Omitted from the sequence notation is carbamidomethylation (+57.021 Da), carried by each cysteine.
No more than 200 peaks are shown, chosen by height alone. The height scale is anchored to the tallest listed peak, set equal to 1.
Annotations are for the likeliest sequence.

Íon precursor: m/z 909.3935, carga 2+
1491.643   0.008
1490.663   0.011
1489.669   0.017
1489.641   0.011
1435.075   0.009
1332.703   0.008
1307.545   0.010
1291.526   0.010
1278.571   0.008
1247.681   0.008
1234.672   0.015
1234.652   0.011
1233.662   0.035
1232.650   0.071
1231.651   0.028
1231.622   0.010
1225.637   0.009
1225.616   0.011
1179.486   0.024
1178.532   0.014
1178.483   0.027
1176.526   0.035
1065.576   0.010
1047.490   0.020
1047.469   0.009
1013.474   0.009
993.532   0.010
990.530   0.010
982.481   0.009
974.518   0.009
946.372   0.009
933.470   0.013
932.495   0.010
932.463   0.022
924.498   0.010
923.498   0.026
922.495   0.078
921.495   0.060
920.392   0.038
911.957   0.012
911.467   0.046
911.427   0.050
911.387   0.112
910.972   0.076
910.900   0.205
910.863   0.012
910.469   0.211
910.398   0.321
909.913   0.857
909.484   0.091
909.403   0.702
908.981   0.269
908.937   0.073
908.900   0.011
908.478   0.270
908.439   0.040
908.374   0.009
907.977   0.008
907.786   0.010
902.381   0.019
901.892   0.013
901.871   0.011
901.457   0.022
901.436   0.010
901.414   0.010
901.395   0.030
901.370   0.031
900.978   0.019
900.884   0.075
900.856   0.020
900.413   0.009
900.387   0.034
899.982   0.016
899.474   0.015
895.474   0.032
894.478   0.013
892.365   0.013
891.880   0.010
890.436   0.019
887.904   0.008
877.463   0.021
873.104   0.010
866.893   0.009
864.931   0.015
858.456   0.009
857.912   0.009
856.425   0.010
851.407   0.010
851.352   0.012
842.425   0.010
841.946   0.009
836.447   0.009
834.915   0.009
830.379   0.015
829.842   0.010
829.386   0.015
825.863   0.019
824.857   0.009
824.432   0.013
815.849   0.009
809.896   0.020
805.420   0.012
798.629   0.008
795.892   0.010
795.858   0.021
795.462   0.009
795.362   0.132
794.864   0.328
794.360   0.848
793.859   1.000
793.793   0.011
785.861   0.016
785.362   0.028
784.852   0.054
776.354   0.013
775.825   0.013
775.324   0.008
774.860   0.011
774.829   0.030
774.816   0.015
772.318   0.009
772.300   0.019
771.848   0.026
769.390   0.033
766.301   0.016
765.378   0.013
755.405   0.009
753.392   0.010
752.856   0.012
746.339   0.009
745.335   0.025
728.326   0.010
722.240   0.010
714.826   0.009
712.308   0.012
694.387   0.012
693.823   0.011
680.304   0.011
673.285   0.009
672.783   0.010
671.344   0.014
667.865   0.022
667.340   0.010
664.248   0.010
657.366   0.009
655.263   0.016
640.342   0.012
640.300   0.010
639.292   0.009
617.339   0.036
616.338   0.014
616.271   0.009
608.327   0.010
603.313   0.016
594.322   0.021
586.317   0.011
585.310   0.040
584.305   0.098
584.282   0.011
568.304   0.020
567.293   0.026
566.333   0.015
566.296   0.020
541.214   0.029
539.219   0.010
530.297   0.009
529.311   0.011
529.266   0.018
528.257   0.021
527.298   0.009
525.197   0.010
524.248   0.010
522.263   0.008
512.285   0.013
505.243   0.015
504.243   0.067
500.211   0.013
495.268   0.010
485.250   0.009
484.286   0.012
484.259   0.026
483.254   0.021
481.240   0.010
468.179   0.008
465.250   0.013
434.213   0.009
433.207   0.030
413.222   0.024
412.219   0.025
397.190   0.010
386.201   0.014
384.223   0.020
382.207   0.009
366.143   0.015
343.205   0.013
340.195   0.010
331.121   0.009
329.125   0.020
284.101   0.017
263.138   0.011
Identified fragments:
  793.86 y13++
  794.36 y13++ isotope
  794.86 y13++ 2nd isotope
  795.36 y13++ 3rd isotope
  900.88 precursor-NH3++
  784.85 y13-H2O++
  1176.53 y9+
  900.39 precursor-H2O++
  769.39 y6+
  541.21 b5+
  745.34 y12++
  932.46 y7+
  528.26 y4+
  329.13 b3+
  1047.49 y8+
  1489.67 y12+
  655.26 internal PPDTED
  829.39 y14++
  933.47 y7+ isotope
  1490.66 y12+ isotope
  524.25 y8++
  639.29 y10++
Best candidate: CAPPDTEDYQIDTHR
Match confidence: 0.99
Also possible: nothing close
Calculated mass: 1816.7686 Da
Error: +2.1 ppm
Matched intensity: 32%
Cleavages seen: 9 of 14
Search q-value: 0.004
Measured neutral mass: 1816.772 Da

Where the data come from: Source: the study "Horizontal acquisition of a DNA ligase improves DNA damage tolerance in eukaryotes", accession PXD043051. The sample was sourced from Adineta vaga. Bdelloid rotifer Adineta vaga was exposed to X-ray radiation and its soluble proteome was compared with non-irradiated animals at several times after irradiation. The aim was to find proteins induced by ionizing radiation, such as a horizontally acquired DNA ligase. Conditions of this sample: material: whole animal soluble protein extract. Proteolysis was carried out with trypsin. Instrument = timsTOF Pro.